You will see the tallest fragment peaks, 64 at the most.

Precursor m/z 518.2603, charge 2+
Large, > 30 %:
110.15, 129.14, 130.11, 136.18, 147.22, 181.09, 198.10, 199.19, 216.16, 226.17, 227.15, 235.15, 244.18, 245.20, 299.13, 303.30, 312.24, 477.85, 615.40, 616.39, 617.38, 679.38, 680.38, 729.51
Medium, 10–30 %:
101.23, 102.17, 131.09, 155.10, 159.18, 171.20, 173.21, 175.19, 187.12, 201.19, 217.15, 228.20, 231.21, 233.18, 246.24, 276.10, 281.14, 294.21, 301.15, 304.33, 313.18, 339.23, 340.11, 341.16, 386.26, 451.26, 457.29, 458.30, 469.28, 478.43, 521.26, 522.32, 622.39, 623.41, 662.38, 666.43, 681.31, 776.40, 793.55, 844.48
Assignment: QDIGTAM[Oxidation]GVK
Conf.: 0.98
Calculated monoisotopic mass: 1034.5066 Da | Precursor mass error: -0.6 ppm | Bonds covered: 6 of 9 | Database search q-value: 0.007 | Order taken from the database: Q1-D2, A6-M7, G8-V9
Labelled peaks: y1 147.22, b2-H2O 226.17, y1-H2O 129.14, b2 244.18, y3 303.30, y7 679.38, a2 216.16, b3-NH3 or y7²⁺ 340.11, a1 101.23, y7-NH3 662.38, y6 622.39, y5 521.26, a4 386.26, b3-H2O 339.23

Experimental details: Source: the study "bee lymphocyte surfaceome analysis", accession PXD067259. Derived from Apis mellifera. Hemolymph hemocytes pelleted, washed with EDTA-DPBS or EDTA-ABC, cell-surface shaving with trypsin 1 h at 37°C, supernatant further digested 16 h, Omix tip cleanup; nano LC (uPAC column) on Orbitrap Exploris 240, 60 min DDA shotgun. Recorded for this sample: material: hemocytes; extract: cell-surface tryptic shaving peptides. Proteolysis was carried out with trypsin. Acquisition details: instrument Orbitrap Exploris 240, fragmentation HCD. MS2 resolution: low (0.5 m/z tolerance).